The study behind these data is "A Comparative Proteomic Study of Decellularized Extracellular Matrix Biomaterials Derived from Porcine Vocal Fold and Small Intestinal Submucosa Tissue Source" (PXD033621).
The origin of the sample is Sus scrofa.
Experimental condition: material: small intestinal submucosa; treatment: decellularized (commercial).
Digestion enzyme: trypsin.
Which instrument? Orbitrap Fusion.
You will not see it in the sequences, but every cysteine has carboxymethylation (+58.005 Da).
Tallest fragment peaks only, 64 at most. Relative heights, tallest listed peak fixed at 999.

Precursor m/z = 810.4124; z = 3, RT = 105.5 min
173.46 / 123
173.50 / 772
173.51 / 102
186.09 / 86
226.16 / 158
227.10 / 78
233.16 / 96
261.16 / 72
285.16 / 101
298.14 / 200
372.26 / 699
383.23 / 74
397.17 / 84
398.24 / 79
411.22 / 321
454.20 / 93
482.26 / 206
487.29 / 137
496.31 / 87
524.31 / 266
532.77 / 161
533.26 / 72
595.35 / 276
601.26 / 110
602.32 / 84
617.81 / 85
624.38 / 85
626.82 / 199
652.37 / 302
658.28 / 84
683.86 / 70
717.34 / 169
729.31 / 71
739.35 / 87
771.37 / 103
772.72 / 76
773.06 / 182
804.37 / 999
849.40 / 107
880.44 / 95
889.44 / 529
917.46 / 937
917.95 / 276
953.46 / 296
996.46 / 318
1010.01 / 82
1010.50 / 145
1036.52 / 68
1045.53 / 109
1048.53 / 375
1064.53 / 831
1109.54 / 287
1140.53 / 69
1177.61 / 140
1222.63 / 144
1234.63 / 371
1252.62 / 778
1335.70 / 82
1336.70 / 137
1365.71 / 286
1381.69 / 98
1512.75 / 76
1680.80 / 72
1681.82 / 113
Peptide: IPEALAGPPSDFGLFLSDDDPKK
Confidence: confident, 99%
Modifications: none
Mass error: -0.3 ppm
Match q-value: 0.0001
Residues whose order the peaks leave open: P2-E3, P9-D11, P21-K23
Fragment matches: {"internal PK": 226.16, "internal PE": 227.10, "internal LF-CO": 233.16, "internal LF": 261.16, "internal PEA": 298.14, "y3": 372.26, "a4": 383.23, "internal PPSD": 397.17, "b4": 411.22, "internal PEALA": 482.26, "y4": 487.29, "a5": 496.31, "b5": 524.31, "y9²⁺": 532.77, "b6": 595.35, "internal PPSDFG": 601.26, "y5": 602.32, "y11²⁺": 617.81, "b7": 652.37, "y6": 717.34, "y22³⁺": 772.72, "y22³⁺ iso1": 773.06, "y7": 804.37, "y16-H2O²⁺": 880.44, "y16²⁺": 889.44, "y8": 917.46, "y17²⁺": 917.95, "y18²⁺": 953.46, "y19²⁺": 1010.01, "y20-H2O²⁺": 1036.52, "y20²⁺": 1045.53, "b11": 1048.53, "y9": 1064.53, "y10": 1177.61, "y11": 1234.63, "b13": 1252.62, "b14": 1365.71, "y12": 1381.69, "y15": 1680.80}